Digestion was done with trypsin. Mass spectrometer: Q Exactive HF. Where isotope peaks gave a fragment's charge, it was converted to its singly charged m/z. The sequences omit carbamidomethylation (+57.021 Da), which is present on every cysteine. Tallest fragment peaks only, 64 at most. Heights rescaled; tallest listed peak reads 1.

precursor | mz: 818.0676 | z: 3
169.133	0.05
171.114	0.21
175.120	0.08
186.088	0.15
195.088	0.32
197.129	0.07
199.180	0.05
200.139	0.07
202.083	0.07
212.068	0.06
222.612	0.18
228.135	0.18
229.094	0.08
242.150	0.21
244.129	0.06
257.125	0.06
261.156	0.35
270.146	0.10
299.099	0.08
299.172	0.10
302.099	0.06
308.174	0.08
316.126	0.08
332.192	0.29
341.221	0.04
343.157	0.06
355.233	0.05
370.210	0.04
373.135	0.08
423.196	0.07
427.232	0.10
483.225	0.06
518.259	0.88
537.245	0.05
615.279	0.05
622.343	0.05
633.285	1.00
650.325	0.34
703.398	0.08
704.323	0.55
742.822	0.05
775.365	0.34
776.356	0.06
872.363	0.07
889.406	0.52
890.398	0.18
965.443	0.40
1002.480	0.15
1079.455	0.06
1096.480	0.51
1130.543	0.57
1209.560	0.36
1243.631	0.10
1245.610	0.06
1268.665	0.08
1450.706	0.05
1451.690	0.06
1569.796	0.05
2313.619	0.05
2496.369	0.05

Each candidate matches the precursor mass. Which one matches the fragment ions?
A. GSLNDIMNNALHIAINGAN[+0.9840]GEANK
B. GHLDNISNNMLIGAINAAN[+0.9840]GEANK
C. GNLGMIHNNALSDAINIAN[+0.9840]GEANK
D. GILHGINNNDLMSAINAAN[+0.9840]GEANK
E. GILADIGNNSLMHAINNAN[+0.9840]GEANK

Choice B, GHLDNISNNMLIGAINAAN[+0.9840]GEANK.

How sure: 99%
Ion assignments: 633.285 y_6, 518.259 y_5, 1130.543 y_12, 704.323 y_7, 889.406 y_9, 1096.480 b_10, 965.443 b_9, 1209.560 b_11, 261.156 y_2, 775.365 y_8, 650.325 b_6, 195.088 b_2, 332.192 y_3, 242.150 int. IGA, 171.114 int. IG, 222.612 y_4-17^2, 228.135 int. NI, 186.088 int. NA, 1002.480 y_10, 299.172 int. AIN, 1243.631 y_13, 229.094 int. NN, 316.126 int. SNN, 308.174 b_3, 373.135 int. AN[+0.9840]GE, 202.083 int. SN, 200.139 int. NI-28, 423.196 b_4, 872.363 y_9-17, 302.099 int. N[+0.9840]GE, 244.129 y_2-17, 1079.455 b_10-17, 483.225 b_9^2, 257.125 int. NAA, 615.279 y_6-18, 355.233 int. LIGA, 1450.706 b_14, 537.245 b_5, 370.210 int. AINA